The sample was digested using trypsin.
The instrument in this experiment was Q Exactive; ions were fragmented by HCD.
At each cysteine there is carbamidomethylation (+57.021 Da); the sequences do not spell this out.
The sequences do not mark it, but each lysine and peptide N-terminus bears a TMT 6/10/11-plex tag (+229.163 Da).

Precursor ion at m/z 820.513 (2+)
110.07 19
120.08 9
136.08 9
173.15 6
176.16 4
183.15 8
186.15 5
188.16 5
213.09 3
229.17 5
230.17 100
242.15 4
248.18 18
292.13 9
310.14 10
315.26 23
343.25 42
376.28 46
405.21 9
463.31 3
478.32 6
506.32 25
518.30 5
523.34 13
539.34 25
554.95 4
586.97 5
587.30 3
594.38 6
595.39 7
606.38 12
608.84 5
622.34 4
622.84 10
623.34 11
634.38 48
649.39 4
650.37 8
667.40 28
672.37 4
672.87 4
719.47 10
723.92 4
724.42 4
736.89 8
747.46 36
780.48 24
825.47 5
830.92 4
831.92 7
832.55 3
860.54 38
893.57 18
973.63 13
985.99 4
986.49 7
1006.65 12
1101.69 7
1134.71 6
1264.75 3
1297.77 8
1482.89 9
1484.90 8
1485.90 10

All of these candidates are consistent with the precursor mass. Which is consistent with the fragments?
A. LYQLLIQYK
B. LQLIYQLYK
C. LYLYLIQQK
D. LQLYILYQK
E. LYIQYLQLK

The answer is LYQLLIQYK, option A. b and y ions that find a matching peak: 17 for A, 9 for B, 7 for C, 11 for D and 9 for E.

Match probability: 0.99
Fragment matches: [(136.08, "imm Y"), (230.17, "whole tag"), (242.15, "int(QL)"), (292.13, "int(YQ)"), (315.26, "a1"), (343.25, "b1"), (376.28, "y1"), (405.21, "int(YQL)"), (478.32, "a2"), (506.32, "b2"), (518.30, "int(YQLL)"), (539.34, "y2"), (606.38, "a3"), (634.38, "b3"), (649.39, "y8^2"), (650.37, "y3-NH3"), (667.40, "y3"), (719.47, "a4"), (747.46, "b4"), (780.48, "y4"), (832.55, "a5"), (860.54, "b5"), (893.57, "y5"), (973.63, "b6"), (1006.65, "y6"), (1101.69, "b7"), (1134.71, "y7"), (1264.75, "b8"), (1297.77, "y8")]